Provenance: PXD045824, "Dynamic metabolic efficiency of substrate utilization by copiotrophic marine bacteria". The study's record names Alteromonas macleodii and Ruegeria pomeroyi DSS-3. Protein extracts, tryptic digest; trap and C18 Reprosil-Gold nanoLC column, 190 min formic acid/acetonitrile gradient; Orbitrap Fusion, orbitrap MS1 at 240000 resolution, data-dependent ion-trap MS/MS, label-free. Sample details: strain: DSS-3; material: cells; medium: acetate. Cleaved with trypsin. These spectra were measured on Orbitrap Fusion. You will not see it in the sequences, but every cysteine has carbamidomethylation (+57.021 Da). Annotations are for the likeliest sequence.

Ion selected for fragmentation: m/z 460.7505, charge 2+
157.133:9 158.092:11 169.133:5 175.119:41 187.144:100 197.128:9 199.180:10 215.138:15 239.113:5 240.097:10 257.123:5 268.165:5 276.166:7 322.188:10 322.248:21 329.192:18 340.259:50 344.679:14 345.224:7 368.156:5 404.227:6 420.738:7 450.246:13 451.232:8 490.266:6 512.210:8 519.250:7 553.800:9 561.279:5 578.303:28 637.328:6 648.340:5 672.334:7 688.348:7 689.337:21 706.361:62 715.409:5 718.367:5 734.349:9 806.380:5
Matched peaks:
| m/z | ion |
|---|---|
| 175.119 | y(1) |
| 322.188 | y(2) |
| 450.246 | y(3) |
| 578.303 | y(4) |
| 706.361 | y(5) |
| 215.138 | b(2) |
| 158.092 | y(1)-17 |
| 561.279 | y(4)-17 |
| 689.337 | y(5)-17 |
| 197.128 | b(2)-18 |
| 187.144 | a(2) |
| 257.123 | int QQ |
Proposed peptide: TLQQQFR
Estimated probability: 99%
Modifications: none; Theoretical neutral mass: 919.4876 Da; Precursor mass error: -1.2 ppm; Cleavages seen: 5 of 6; From protein: Transcriptional regulator, AraC family (SPO1434, Q5LTI0); Position in protein: 253-259; Precursor neutral mass: 919.486 Da; Stretches of unproven order: T1-L2